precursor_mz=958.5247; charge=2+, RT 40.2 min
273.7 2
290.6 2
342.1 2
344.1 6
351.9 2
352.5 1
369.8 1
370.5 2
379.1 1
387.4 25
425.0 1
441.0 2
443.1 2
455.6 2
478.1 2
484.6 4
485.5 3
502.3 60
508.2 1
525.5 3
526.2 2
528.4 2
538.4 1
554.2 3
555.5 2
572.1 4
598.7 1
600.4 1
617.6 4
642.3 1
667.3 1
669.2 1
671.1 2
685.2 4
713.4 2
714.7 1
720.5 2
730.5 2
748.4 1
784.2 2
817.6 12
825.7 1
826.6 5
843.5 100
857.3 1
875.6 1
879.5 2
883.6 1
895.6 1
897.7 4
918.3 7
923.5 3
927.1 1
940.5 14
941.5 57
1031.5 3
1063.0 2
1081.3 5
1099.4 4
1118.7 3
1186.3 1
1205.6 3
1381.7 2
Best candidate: AIGQEVLSSLTPGQQFIK [fairly high]
Mods: none
Elemental formula: C86H142N22O27
Calculated mass: 1915.0415 Da
Precursor error: -3.5 ppm
Bond coverage: 6 of 17
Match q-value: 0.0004
Labelled peaks: {"y7": 817.6, "y8": 918.3, "y9": 1031.5, "y10": 1118.7, "y11": 1205.6, "b11": 1099.4, "b14": 1381.7}

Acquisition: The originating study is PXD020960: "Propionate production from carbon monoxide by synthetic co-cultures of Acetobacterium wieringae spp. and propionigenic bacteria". Species listed for the study: Acetobacterium wieringae and Anaerotignum neopropionicum DSM 3847. Recorded for this sample: strain: Acetobacterium wieringae strain JM + Anaerotignum neopropionicum DSM 3847; material: cell pellet; treatment: carbon monoxide with 20 mM acetate; medium: basal medium with 1 mM formate, 0.1 g/L yeast extract, 20 mM acetate, CO/N2/CO2 (50:30:20) headspace; time: day 4; extract: SDS lysate, in-gel trypsin digest; fraction: gel slice 2. The protease used was trypsin. Measured on LTQ Orbitrap (CID). Fragments were measured at unit resolution, so match them within 0.5 m/z.